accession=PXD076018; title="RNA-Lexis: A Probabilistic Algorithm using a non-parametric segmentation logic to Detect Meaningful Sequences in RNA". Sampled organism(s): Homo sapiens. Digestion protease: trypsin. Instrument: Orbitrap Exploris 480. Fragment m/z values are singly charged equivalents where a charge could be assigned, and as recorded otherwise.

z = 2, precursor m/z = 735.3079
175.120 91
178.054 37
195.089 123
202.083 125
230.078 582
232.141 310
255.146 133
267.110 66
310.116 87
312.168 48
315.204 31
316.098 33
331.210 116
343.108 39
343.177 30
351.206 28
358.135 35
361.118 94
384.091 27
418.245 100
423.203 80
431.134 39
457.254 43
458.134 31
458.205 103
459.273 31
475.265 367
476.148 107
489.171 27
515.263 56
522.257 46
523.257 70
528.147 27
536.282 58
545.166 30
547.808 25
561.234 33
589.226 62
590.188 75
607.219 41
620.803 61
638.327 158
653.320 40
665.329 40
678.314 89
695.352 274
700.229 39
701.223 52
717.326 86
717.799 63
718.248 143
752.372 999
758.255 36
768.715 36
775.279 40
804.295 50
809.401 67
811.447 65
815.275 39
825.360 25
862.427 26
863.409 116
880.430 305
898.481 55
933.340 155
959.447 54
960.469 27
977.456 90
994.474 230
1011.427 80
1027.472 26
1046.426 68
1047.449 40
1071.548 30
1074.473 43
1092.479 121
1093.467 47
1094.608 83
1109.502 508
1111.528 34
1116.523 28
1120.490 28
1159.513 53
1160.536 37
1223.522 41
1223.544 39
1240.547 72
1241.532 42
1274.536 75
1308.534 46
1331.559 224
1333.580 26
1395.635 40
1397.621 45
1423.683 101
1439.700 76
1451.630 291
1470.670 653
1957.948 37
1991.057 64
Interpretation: (+57.02)-DGMDNQGGYGSVGR, low, 60%; else D(+57.02)GMDNQGGYGSVGR, very low, 10%
Precursor neutral mass: 1468.601 Da
Assignments for the leading candidate: 752.372 is y8, 230.078 is b2, 1109.502 is y11, 475.265 is y5, 232.141 is y2, 880.430 is y9, 695.352 is y7, 994.474 is y10, 638.327 is y6, 718.248 is b6, 202.083 is a2, 1092.479 is y11-NH3, 863.409 is y9-NH3, 331.210 is y3, 476.148 is b4, 418.245 is y4, 361.118 is b3, 175.120 is y1, 977.456 is y10-NH3, 590.188 is b5, 1240.547 is y12, 701.223 is b6-NH3, 457.254 is y5-H2O, 1223.522 is y12-NH3, 775.279 is b7, 700.229 is b6-H2O, 343.108 is b3-H2O, 815.275 is b8-NH3, 358.135 is int. DNQ, 458.134 is b4-H2O, 862.427 is y9-H2O